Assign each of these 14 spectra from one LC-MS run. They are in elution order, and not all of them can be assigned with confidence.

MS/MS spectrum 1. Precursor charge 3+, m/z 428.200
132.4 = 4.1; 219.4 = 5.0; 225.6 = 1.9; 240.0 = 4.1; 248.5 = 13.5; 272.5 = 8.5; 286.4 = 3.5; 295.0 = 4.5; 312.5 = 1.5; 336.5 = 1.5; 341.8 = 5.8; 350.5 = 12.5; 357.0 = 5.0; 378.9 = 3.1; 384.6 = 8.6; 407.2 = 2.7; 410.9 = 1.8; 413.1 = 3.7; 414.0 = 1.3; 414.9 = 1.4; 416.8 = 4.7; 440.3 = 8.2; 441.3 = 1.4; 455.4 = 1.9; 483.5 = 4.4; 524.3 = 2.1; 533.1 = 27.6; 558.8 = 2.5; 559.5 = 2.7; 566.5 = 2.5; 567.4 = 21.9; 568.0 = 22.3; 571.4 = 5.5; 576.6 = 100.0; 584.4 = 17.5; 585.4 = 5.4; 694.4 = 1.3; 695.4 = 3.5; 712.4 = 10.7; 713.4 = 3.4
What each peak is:
576.6 → b10++
533.1 → b9++
567.4 → b10-H2O++
584.4 → y5
350.5 → b6++
712.4 → y6
384.6 → b10+++
440.3 → b4
571.4 → b5
585.4 → y5 isotope
219.4 → y2
357.0 → y6++
483.5 → b8++
132.4 → y1
286.4 → b5++
713.4 → y6 isotope
566.5 → y5-H2O
441.3 → b4 isotope
Shortlist:
* SHSQMQEHVSL 99%
Molecular formula: C52H83N17O19S
Explained intensity: 72%
Bond coverage: 6 of 10

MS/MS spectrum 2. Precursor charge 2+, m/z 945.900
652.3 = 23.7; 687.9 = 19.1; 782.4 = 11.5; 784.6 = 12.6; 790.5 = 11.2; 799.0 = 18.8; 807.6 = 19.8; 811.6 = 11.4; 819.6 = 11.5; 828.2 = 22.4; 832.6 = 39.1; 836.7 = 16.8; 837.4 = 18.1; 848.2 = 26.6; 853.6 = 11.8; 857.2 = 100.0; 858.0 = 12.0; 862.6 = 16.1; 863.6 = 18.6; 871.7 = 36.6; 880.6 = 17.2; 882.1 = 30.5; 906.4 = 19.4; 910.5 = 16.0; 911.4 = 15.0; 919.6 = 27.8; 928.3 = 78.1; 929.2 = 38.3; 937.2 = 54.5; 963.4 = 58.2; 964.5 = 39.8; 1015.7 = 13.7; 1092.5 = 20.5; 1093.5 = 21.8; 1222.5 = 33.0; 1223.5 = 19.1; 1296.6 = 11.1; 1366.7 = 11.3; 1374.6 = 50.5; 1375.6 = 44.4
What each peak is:
963.4 → b8-H2O
937.2 → prec-H2O++
964.5 → b8-H2O isotope
1222.5 → y11
882.1 → y15++
652.3 → y6 or b5-NH3
1093.5 → b9-NH3
1092.5 → b9-H2O
1223.5 → y11 isotope
880.6 → b15++
910.5 → y8
853.6 → b7
Shortlist:
* QFQHQPSQEEC[Carbamidomethyl]EGSSL 90%
* GAVC[Carbamidomethyl]EPNAEGPGRASC[Carbamidomethyl]VC[Carbamidomethyl] 5%
Molecular formula: C77H115N23O31S
Explained intensity: 32%
Bond coverage: 5 of 15

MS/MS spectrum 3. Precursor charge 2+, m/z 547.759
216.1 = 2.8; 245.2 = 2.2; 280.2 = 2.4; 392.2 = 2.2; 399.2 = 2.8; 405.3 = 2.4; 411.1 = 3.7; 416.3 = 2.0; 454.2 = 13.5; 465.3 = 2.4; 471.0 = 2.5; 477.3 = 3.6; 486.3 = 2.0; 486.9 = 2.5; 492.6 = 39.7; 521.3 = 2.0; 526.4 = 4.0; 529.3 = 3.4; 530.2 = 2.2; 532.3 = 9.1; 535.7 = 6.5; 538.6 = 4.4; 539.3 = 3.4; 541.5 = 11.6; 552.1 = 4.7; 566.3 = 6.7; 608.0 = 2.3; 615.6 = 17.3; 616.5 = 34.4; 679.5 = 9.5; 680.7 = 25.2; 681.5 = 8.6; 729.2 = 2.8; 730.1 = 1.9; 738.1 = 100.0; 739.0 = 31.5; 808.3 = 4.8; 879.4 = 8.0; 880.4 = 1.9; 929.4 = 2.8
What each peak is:
679.5 → y5
879.4 → y7
566.3 → y4
808.3 → y6
529.3 → b5
929.4 → b8
216.1 → b2
399.2 → b4-NH3
465.3 → b8++
416.3 → b4
880.4 → y7 isotope
Shortlist:
* TNAEIDREF 90%
Molecular formula: C46H71N13O18
Explained intensity: 12%
Bond coverage: 5 of 8

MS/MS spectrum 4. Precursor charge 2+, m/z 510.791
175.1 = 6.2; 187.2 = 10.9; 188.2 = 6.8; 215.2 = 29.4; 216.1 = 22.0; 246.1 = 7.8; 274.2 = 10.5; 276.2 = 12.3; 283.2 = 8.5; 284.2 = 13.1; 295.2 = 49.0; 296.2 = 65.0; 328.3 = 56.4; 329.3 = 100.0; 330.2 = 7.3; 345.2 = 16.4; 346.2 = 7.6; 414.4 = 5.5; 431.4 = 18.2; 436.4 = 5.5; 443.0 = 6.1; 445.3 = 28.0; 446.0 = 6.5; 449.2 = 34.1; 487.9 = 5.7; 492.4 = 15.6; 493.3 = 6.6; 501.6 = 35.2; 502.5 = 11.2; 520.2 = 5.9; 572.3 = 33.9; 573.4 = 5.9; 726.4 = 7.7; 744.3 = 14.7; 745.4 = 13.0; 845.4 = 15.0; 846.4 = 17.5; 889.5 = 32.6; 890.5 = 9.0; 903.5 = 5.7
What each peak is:
295.2 → y2
501.6 → prec-H2O++
449.2 → y4
572.3 → b6
889.5 → b9
445.3 → b9++
890.5 → b9 isotope
726.4 → b8
520.2 → y5
573.4 → b6 isotope
414.4 → b4
Shortlist:
* KLTASAPGYL 99%
Molecular formula: C47H77N11O14
Explained intensity: 32%
Bond coverage: 5 of 9

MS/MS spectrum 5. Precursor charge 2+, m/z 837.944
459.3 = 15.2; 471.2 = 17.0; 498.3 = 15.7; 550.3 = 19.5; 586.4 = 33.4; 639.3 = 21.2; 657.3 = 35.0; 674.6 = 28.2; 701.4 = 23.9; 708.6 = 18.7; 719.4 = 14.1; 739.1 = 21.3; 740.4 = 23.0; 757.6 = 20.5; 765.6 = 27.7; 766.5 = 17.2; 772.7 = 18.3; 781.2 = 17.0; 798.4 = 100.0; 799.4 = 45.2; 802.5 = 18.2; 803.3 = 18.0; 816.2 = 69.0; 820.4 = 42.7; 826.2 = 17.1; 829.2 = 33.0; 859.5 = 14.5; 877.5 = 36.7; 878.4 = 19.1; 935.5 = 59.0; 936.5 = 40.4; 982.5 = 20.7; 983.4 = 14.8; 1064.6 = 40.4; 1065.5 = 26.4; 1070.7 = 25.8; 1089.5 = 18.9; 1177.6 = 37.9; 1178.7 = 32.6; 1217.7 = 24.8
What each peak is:
798.4 → y7
935.5 → y8
799.4 → y7 isotope
1064.6 → y9
936.5 → y8 isotope
1177.6 → y10
877.5 → b8
586.4 → y5
829.2 → prec-H2O++
1178.7 → y10 isotope
674.6 → y12++
1065.5 → y9 isotope
701.4 → y6
740.4 → b7
739.1 → y13++
878.4 → b8 isotope
1089.5 → b10
708.6 → b13++
498.3 → b5
859.5 → b8-H2O
Shortlist:
* TPEAVIEHPDAVRQL 99%
Molecular formula: C73H119N21O24
Explained intensity: 59%
Bond coverage: 9 of 14

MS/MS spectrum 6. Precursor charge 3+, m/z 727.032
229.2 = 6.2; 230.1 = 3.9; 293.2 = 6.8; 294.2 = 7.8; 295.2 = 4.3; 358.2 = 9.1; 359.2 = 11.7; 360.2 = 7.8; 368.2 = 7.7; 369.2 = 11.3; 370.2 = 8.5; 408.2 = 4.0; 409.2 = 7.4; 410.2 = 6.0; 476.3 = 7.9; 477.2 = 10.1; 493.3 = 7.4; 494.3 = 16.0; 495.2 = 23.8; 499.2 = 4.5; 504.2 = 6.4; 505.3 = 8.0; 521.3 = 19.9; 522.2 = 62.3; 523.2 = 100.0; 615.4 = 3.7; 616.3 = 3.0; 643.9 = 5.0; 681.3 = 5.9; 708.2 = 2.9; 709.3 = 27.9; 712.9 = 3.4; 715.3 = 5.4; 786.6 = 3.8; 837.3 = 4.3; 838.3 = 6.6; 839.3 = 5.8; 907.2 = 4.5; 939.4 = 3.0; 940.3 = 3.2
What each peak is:
523.2 → b10++
495.2 → y5
369.2 → y7++
477.2 → y5-H2O
643.9 → b12++
907.2 → b17++
786.6 → b15++
939.4 → b9-H2O
Shortlist:
* SLARPQGSC[Carbamidomethyl]SLEGVEIKGGSF 90%
Molecular formula: C92H151N27O32S
Explained intensity: 35%
Bond coverage: 6 of 20

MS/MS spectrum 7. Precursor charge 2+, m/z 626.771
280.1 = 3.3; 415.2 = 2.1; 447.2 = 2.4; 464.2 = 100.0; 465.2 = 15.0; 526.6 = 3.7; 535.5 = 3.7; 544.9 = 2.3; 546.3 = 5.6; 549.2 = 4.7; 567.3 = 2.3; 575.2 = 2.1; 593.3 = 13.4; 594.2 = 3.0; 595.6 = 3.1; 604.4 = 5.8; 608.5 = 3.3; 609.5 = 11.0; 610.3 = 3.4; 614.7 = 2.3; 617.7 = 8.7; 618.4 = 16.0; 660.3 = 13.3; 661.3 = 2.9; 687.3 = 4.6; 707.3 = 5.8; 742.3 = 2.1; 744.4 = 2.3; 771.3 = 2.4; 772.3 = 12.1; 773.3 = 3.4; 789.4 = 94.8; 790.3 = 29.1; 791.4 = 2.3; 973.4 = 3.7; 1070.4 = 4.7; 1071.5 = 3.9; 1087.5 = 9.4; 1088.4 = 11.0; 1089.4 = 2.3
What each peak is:
464.2 → y4
789.4 → b6
790.3 → b6 isotope
465.2 → y4 isotope
593.3 → y5
660.3 → b5
772.3 → b6-NH3
1087.5 → b9
617.7 → prec-H2O++
707.3 → y6
546.3 → b4
1070.4 → b9-NH3
1071.5 → b9-NH3 isotope
973.4 → b8
773.3 → b6-NH3 isotope
280.1 → y2
594.2 → y5 isotope
661.3 → b5 isotope
771.3 → b6-H2O
447.2 → y4-NH3
415.2 → b3
575.2 → y5-H2O
Shortlist:
* WIDMNEPSNF 99%
Molecular formula: C56H77N13O18S
Explained intensity: 80%
Bond coverage: 6 of 9

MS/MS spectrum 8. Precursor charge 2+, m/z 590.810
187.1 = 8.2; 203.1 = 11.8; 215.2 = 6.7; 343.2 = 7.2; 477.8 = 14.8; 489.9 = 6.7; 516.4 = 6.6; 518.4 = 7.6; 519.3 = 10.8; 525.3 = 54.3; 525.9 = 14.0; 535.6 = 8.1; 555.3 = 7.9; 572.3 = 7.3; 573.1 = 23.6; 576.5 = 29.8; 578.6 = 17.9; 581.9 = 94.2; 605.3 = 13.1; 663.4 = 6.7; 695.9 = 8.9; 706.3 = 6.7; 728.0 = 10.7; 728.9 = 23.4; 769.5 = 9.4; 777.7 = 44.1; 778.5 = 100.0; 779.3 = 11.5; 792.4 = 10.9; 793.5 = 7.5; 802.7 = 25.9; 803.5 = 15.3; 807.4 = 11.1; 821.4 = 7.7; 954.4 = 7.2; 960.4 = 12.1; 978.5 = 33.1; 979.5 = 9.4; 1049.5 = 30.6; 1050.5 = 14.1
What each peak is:
581.9 → prec-H2O++
978.5 → b9
1049.5 → b10
576.5 → b5
1050.5 → b10 isotope
605.3 → y6
960.4 → b9-H2O
203.1 → y2
792.4 → b7
979.5 → b9 isotope
821.4 → y8
518.4 → y5
343.2 → b3-NH3
663.4 → b6
706.3 → y7
Shortlist:
* FVLDTSESVAL 99%
Molecular formula: C53H85N11O19
Explained intensity: 39%
Bond coverage: 7 of 10

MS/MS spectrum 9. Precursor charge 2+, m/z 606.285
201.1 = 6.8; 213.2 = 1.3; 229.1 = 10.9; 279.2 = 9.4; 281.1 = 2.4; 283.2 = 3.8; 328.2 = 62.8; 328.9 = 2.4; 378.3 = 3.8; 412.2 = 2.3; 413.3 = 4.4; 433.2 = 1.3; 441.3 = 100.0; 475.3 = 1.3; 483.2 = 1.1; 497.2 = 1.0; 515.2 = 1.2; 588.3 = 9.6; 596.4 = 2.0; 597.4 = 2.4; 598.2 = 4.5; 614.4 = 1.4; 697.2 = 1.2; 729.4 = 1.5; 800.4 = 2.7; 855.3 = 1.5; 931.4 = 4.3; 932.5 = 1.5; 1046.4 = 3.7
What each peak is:
598.2 → y5
931.4 → b10
1046.4 → b11
800.4 → b9
281.1 → y2
412.2 → y3
596.4 → b7-H2O
932.5 → b10 isotope
729.4 → b8
614.4 → b7
483.2 → y4
497.2 → b6-H2O
Shortlist:
* TALASAVDAMDF 90%
Molecular formula: C52H82N12O19S
Explained intensity: 11%
Bond coverage: 5 of 11

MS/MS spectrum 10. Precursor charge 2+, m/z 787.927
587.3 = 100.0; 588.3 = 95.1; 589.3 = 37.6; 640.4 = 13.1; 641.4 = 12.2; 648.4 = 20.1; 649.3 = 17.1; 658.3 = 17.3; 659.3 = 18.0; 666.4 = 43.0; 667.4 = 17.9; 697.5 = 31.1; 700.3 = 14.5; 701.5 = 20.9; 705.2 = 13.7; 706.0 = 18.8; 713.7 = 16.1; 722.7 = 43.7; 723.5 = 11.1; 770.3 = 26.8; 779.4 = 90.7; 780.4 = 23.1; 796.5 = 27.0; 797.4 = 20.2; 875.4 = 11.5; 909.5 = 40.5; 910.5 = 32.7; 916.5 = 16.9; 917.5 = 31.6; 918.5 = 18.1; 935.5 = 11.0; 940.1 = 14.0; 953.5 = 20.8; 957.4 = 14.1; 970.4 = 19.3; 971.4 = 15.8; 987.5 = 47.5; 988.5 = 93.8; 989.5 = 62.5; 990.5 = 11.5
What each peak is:
779.4 → y7
666.4 → y6
909.5 → b9
796.5 → b8
780.4 → y7 isotope
667.4 → y6 isotope
640.4 → b6
935.5 → y9
Shortlist:
* VIDPNTGVITTQGFL 90%
Molecular formula: C71H115N17O23
Explained intensity: 22%
Bond coverage: 3 of 14

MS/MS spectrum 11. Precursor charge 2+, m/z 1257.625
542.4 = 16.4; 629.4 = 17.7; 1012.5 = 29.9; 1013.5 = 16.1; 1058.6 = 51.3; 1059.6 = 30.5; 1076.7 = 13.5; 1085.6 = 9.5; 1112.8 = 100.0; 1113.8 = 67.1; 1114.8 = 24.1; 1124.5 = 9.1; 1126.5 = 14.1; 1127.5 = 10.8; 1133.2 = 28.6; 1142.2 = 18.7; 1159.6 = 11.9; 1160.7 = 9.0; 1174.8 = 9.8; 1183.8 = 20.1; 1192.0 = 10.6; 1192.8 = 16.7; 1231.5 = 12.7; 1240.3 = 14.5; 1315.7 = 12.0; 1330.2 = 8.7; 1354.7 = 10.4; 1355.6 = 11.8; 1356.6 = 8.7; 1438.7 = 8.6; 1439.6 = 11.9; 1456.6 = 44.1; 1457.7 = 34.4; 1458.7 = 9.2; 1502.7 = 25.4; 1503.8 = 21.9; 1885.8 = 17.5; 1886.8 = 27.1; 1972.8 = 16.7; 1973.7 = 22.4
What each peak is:
1058.6 → y10
1456.6 → b13
1457.7 → b13 isotope
1059.6 → y10 isotope
1012.5 → b9
1502.7 → y14
1973.7 → b18 isotope
1503.8 → y14 isotope
629.4 → y6
1885.8 → b17
1972.8 → b18
542.4 → y5
1013.5 → b9 isotope
1126.5 → b10
1159.6 → y11
1439.6 → b13-NH3
1355.6 → b12
1127.5 → b10 isotope
1160.7 → y11 isotope
1356.6 → b12 isotope
1438.7 → b13-H2O
Shortlist:
* EGQIEVQDINDNTPNFASPVITL 90%
Molecular formula: C109H172N28O40
Explained intensity: 51%
Bond coverage: 6 of 22

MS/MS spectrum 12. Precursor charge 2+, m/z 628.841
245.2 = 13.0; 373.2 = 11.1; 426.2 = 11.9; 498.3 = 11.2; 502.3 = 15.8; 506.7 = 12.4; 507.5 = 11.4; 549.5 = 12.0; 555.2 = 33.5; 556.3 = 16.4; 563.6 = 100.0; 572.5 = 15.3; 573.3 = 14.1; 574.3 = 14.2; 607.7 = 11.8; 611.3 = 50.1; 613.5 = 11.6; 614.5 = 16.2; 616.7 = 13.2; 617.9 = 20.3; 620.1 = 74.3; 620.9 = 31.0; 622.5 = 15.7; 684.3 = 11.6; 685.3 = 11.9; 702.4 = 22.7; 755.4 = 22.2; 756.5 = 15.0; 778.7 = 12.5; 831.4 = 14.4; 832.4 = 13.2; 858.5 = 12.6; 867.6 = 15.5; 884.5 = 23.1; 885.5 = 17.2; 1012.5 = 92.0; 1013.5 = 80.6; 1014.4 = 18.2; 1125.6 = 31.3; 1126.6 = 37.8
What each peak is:
1012.5 → b10
620.1 → prec-H2O++
555.2 → b6
1125.6 → b11
884.5 → b9
702.4 → y6
755.4 → b8
502.3 → y4
831.4 → y7
573.3 → y5
245.2 → y2
685.3 → y6-NH3
426.2 → b5
684.3 → b7
373.2 → y3
Shortlist:
* AGALLEEAEQLL 99%
Molecular formula: C55H93N13O20
Explained intensity: 41%
Bond coverage: 7 of 11

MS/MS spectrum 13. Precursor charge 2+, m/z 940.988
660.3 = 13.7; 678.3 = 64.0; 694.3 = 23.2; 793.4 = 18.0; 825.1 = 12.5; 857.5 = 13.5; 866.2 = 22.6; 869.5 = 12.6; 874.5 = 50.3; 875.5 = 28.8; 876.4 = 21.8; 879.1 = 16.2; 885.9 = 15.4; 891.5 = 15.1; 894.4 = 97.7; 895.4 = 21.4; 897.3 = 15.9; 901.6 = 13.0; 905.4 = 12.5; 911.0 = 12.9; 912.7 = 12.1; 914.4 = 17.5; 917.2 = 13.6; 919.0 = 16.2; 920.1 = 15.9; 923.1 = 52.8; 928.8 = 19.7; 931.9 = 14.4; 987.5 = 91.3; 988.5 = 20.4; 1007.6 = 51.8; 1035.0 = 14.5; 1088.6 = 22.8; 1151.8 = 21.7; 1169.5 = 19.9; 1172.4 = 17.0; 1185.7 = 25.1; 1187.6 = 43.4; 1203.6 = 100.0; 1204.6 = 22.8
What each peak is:
1203.6 → y12
894.4 → y9
987.5 → b9
678.3 → b6
1007.6 → y10
874.5 → b8
1187.6 → b11
875.5 → b8 isotope
1185.7 → y12-H2O
694.3 → y7
1204.6 → y12 isotope
1088.6 → b10
895.4 → y9 isotope
988.5 → b9 isotope
1169.5 → b11-H2O
793.4 → y8
931.9 → prec-H2O++
660.3 → b6-H2O
857.5 → b8-NH3
Shortlist:
* TLQMGFPVITVDTSTGTL 90%
Molecular formula: C83H137N19O28S
Explained intensity: 67%
Bond coverage: 5 of 17

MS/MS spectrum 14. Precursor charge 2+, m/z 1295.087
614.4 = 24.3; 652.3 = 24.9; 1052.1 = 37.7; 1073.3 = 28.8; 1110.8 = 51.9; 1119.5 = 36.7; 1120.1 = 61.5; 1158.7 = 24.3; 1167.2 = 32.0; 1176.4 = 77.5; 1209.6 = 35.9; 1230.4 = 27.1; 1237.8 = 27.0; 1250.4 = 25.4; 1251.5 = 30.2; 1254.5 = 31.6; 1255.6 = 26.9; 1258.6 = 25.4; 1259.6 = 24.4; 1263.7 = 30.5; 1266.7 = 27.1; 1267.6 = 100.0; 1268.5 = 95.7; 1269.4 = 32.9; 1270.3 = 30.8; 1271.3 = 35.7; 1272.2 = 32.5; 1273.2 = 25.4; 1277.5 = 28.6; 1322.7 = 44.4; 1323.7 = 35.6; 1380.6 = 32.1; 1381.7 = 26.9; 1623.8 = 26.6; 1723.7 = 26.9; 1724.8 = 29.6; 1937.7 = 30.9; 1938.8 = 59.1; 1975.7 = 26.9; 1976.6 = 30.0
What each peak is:
1267.6 → y12
1268.5 → y12 isotope
1322.7 → b13
1209.6 → b12
1323.7 → b13 isotope
1380.6 → y13
1937.7 → b19
1976.6 → y18 isotope
1724.8 → b17 isotope
1381.7 → y13 isotope
1723.7 → b17
1975.7 → y18
1250.4 → y12-NH3
652.3 → y6
614.4 → b7
Shortlist:
* TALASAVDAM[Oxidation]DFINDATDVNDALGY 60%

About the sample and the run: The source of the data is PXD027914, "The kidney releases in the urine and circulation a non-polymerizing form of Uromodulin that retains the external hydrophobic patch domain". The analysed material came from Homo sapiens. The sample: method: Orbitrap Fusion Lumos, chymotrypsin digest, CID. Protease: chymotrypsin. Fragmentation type: CID. Fragment masses are of low resolution, good to about 0.5 m/z.